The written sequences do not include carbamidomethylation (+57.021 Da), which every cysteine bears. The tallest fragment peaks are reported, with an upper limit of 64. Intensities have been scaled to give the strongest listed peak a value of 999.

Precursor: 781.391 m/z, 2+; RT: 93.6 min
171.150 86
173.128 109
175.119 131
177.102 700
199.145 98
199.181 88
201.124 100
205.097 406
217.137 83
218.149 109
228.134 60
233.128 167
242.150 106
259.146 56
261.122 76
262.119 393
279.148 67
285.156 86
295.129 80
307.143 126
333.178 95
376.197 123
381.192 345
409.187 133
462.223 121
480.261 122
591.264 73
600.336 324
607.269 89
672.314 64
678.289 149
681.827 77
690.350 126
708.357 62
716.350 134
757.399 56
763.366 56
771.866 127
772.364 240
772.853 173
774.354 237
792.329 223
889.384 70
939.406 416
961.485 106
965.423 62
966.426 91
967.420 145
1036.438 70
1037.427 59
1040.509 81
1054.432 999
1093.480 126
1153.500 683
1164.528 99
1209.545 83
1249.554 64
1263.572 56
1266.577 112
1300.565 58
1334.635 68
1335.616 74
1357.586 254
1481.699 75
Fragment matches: 175.119 (y1); 774.354 (y6); 889.384 (y7); 1036.438 (y8); 1093.480 (y9); 1263.572 (y11); 1334.635 (y12); 199.181 (a2)
Sequence: ILAGLGFDPEMQNR at M+1 - 0.80
Measured neutral mass: 1560.767 Da (M+1 peak)
Likely interfering peptide: GFGFVDFNSEEDAK/2 at m/z 781.34, with 205.097 (b2); 218.149 (y2); 262.119 (b3); 333.178 (y3); 409.187 (b4); 462.223 (y4); 591.264 (y5); 939.406 (y8); 1054.432 (y9); 1153.500 (y10); 1300.565 (y11); 1357.586 (y12)

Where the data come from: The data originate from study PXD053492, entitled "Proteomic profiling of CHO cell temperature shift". Material from Cricetulus griseus was analysed. Sample conditions: strain: CHO-K1 (monoclonal antibody producing); material: cells; medium: SFM-II; treatment: 37 °C (no shift). The protease used was trypsin. Instrument: Orbitrap Eclipse, HCD.